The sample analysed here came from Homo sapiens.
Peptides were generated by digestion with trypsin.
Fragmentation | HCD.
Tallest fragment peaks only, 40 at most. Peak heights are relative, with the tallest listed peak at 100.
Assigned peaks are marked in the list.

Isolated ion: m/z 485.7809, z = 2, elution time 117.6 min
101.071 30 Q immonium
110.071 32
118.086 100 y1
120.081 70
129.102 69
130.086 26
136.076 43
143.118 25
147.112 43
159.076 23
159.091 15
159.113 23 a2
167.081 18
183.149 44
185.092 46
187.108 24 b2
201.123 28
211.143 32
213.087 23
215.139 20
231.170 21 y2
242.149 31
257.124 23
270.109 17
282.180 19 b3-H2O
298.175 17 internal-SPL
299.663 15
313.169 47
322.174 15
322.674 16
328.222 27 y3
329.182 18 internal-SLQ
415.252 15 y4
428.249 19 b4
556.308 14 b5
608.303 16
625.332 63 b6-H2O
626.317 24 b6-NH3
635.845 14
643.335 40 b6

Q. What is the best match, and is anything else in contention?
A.
1) VSLQQSPLV | 0.99